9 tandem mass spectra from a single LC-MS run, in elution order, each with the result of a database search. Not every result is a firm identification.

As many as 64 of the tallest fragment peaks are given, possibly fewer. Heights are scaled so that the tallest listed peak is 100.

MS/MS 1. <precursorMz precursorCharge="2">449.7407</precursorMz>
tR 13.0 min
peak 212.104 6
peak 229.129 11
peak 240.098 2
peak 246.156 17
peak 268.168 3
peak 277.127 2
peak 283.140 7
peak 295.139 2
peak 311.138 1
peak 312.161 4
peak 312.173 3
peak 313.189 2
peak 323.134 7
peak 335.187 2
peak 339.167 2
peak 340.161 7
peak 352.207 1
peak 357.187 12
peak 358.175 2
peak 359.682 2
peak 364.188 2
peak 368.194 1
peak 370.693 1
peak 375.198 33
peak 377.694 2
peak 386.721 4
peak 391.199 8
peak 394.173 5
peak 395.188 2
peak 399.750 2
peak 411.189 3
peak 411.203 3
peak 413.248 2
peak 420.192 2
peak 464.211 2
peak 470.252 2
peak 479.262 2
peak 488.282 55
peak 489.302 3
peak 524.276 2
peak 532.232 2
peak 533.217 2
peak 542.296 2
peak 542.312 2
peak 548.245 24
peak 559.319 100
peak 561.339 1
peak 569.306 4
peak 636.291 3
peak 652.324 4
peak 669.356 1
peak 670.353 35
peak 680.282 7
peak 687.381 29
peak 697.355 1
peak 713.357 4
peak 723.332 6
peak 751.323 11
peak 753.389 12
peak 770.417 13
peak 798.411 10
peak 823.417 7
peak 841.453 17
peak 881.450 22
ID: GAT[-18.0106]QAIEAR
ID confidence: probable, 90%
Lower-ranked matches: none close
Mass error: +0.0 ppm
Organism: Caulobacter vibrioides
Assigned peaks: 559.319 y5; 488.282 y4; 670.353 y6-NH3; 375.198 y3; 687.381 y6; 841.453 y8; 246.156 y2; 770.417 y7; 753.389 y7-NH3; 357.187 y3-H2O; 229.129 y2-NH3; 340.161 b4; 323.134 b4-NH3; 283.140 internal AT[-18.0106]Q; 212.104 b3; 394.173 b5-NH3; 636.291 b7-NH3; 411.203 b5; 542.296 y5-NH3; 313.189 internal QAI; 358.175 y3-NH3; 335.187 y6-H2O++

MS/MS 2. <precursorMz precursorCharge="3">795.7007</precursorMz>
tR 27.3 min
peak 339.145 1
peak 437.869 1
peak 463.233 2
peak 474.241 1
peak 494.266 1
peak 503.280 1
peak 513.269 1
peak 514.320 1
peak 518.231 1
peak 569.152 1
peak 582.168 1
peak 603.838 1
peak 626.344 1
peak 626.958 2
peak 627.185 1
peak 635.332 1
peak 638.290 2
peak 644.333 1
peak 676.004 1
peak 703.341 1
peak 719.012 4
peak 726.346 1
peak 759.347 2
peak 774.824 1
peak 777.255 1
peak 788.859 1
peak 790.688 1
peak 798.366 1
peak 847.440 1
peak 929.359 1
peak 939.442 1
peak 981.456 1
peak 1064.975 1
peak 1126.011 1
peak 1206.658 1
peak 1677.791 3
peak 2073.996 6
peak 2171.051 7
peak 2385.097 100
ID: C[+39.9949]APPGNKPETSEENAC[+57.0215]RPFLK
ID confidence: possible, 40%
Lower-ranked matches: none close
Assigned peaks: 2385.097 precursor; 2171.051 y19; 2073.996 y18; 1677.791 y14; 726.346 y12++; 518.231 b10++

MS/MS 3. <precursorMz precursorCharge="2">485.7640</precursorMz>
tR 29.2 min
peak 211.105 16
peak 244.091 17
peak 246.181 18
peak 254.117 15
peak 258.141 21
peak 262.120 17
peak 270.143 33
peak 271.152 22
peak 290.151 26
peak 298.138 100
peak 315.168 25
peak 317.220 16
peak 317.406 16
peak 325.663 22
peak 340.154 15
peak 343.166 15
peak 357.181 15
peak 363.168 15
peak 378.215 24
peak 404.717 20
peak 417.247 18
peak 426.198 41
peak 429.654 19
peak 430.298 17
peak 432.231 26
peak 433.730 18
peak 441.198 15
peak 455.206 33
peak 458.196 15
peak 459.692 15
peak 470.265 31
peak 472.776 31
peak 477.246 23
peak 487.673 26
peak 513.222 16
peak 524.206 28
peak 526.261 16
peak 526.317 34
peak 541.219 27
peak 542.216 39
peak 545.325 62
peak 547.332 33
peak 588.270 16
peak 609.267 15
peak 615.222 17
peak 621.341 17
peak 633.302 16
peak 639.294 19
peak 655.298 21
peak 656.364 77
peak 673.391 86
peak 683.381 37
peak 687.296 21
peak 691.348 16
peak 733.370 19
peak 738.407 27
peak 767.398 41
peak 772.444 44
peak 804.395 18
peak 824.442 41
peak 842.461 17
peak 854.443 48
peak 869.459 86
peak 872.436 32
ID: TD[-18.0106]VQDIIGK
ID confidence: likely, 75%
Lower-ranked matches: T[-18.0106]DVQDIIGK (unlikely, 15%)
The fragments leave the site open.
Organism: Caulobacter vibrioides
Assigned peaks for the leading candidate: 298.138 b3; 673.391 y6; 869.459 y8; 656.364 y6-NH3; 545.325 y5; 772.444 y7; 426.198 b4; 767.398 b7; 270.143 a3; 524.206 b5-NH3; 541.219 b5; 378.215 y7-NH3++; 477.246 precursor-NH3++; 430.298 y4; 317.220 y3

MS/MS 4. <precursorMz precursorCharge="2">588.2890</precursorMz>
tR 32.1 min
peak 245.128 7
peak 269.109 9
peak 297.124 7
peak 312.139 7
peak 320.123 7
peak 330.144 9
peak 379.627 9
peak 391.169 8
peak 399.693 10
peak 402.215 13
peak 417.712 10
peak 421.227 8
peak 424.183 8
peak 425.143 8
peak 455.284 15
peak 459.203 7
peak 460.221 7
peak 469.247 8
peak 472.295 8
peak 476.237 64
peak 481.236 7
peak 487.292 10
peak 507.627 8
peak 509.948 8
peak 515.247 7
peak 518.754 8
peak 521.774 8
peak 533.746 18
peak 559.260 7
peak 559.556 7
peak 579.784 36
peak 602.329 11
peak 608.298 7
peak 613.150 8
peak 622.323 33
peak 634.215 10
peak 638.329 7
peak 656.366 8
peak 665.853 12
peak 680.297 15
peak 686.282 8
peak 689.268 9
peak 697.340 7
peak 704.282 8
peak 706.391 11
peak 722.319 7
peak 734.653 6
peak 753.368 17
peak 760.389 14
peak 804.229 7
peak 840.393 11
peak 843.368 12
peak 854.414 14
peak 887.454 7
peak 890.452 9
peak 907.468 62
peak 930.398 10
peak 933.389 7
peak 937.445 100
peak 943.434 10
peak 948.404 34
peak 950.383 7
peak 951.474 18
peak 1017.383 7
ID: VKPFFSSNYS
ID confidence: possible, 45%
Lower-ranked matches: none close
Assigned peaks: 907.468 b8; 579.784 precursor-NH3++; 948.404 y8; 680.297 internal PFFSSN; 602.329 b5-NH3; 706.391 b6; 930.398 y8-H2O; 269.109 y2; 890.452 b8-NH3; 472.295 b4; 704.282 y6; 686.282 y6-H2O

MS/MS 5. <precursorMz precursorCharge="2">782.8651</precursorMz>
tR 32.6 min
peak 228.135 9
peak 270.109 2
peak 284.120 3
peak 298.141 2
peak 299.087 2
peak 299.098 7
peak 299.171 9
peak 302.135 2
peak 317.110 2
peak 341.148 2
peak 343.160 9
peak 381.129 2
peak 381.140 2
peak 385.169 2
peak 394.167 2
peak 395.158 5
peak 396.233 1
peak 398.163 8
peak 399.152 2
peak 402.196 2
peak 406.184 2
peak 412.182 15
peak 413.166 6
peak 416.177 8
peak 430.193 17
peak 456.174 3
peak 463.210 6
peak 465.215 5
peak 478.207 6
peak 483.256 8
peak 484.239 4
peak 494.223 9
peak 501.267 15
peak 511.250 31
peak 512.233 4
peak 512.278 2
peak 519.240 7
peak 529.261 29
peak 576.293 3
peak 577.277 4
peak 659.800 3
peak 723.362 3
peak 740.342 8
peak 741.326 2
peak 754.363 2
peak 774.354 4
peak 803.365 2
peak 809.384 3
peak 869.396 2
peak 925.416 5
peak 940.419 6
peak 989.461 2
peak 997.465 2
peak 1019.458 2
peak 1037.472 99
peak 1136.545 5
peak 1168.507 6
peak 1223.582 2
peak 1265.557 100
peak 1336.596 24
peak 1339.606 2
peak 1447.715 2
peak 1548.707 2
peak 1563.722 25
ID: AGVAPGDADSFIGAC[+57.0215]R selected as M+1
ID confidence: confident, 98%
Lower-ranked matches: none close
Organism: Caulobacter vibrioides
Assigned peaks: 1265.557 y12; 1563.722 precursor; 1336.596 y13; 228.135 b3; 299.171 b4; 463.210 y4; 1168.507 y11; 925.416 y8; 576.293 y5; 723.362 y6; 456.174 internal PGDAD; 659.800 y13-H2O++; 341.148 internal APGD; 270.109 internal PGD; 406.184 y3

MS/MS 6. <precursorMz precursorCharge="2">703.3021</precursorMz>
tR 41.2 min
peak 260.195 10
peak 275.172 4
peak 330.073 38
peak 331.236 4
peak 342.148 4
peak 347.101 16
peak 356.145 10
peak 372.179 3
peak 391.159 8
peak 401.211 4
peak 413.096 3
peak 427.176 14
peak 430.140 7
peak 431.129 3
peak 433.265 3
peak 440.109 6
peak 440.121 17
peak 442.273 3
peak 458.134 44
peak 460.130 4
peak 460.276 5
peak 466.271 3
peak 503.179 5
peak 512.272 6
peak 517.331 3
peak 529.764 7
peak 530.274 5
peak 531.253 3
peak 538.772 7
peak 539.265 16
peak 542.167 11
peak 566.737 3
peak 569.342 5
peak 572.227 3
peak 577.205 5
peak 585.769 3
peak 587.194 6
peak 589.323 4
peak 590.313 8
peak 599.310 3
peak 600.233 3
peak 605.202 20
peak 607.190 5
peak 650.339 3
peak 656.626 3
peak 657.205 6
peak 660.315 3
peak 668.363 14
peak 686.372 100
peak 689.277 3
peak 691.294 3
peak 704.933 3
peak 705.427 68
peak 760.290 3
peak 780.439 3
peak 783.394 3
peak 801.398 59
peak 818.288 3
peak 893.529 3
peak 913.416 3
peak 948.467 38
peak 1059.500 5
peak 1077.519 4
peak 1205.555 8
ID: unknown

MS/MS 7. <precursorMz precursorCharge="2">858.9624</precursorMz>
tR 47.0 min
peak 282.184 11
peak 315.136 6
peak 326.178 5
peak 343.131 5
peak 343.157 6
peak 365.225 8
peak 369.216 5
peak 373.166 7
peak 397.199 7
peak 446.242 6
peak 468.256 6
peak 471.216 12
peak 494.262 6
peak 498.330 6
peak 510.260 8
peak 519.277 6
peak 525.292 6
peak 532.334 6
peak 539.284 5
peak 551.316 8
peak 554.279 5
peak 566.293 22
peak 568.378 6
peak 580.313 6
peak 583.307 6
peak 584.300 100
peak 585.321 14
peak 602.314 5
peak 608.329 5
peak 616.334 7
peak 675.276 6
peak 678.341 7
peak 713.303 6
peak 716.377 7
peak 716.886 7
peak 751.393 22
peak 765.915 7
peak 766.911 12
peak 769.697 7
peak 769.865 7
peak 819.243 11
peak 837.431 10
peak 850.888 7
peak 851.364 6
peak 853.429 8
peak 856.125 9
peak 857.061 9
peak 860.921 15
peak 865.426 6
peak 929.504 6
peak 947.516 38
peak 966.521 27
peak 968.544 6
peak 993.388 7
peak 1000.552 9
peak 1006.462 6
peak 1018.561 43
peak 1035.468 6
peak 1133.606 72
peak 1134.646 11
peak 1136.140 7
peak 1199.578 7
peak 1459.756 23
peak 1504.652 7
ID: GLGDAAVPATIPAPVEAAP
ID confidence: probable, 90%
Lower-ranked matches: none close
Mass error: +0.5 ppm
Organism: Caulobacter vibrioides
Peptide ends: one end was not made by the enzyme
Assigned peaks: 584.300 b7; 1133.606 y12; 1018.561 y11-H2O; 947.516 y10-H2O; 966.521 b11; 1459.756 b16; 566.293 b7-H2O; 751.393 y8; 853.429 b10; 551.316 internal PATIPA; 583.307 y6; 343.157 b4

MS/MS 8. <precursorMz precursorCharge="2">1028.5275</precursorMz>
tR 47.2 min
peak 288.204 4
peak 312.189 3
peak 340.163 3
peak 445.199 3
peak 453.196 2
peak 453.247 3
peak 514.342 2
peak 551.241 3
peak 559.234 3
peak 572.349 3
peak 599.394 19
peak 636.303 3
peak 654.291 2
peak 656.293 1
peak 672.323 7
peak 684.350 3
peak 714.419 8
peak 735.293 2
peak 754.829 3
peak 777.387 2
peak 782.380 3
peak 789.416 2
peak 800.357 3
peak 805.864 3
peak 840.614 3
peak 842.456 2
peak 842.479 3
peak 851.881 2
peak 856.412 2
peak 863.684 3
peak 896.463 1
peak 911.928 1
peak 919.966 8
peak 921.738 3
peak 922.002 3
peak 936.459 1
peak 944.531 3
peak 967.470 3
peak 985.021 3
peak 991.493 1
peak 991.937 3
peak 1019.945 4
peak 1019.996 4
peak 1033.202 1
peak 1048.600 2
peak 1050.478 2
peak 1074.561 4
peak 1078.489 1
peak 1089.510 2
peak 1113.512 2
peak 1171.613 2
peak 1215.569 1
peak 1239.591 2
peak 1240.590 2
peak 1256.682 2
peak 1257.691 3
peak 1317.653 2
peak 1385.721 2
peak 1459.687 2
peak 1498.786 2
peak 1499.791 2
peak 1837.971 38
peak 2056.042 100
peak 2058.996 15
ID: SMPQGGLEALETQDPLTIR
ID confidence: confident, 99%
Lower-ranked matches: none close
Mass error: +4.8 ppm
Organism: Caulobacter vibrioides
Peptide ends: one end was not made by the enzyme
Assigned peaks: 2056.042 precursor; 1837.971 y17; 599.394 y5; 714.419 y6; 288.204 y2; 1019.996 precursor-NH3++; 800.357 b8; 842.479 y7; 985.021 y18++; 1257.691 y11 isotope; 684.350 y12-H2O++; 340.163 internal PQGG; 453.247 internal PQGGL; 967.470 b10-NH3; 1385.721 y12; 1499.791 y13 isotope; 1256.682 y11; 654.291 b7-NH3; 1498.786 y13; 1113.512 b11

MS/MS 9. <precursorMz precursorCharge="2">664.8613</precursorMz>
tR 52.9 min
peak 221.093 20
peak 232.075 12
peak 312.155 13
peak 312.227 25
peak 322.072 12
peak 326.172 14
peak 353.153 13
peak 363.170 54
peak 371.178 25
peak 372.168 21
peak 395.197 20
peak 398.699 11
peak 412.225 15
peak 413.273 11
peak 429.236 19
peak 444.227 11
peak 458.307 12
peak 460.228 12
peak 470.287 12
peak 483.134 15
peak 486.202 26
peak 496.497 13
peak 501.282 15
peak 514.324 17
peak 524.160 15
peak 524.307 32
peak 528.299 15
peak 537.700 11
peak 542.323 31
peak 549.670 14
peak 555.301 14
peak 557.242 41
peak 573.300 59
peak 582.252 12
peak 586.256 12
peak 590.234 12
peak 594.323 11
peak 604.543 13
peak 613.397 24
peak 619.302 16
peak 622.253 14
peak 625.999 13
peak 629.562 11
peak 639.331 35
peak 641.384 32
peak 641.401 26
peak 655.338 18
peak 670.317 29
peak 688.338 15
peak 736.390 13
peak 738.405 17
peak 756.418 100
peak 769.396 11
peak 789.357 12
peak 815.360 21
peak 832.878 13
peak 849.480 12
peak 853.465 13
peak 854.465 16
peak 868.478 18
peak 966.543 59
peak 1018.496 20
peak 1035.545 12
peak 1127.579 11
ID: VIVTEVDPIC[+57.0215]AL
ID confidence: confident, 99%
Lower-ranked matches: none close
Mass error: +1.7 ppm
Organism: Caulobacter vibrioides
Peptide ends: one end was not made by the enzyme
Assigned peaks: 756.418 b7; 966.543 b9; 573.300 y5; 363.170 y3; 524.307 b5-H2O; 641.384 b6; 542.323 b5; 670.317 y6-H2O; 486.202 internal DPIC[+57.0215]; 312.227 b3; 429.236 internal VTEV; 738.405 b7-H2O; 514.324 a5; 688.338 y6; 326.172 internal DPI; 853.465 b8; 312.155 internal VDP; 413.273 b4; 769.396 y7-H2O

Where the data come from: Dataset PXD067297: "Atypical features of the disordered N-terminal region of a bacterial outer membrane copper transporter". The sample was sourced from Caulobacter vibrioides NA1000. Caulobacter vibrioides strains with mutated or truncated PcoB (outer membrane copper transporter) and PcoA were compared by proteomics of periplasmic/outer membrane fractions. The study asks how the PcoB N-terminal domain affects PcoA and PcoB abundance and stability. Proteolysis was carried out with trypsin. MS/MS acquired on timsTOF Pro.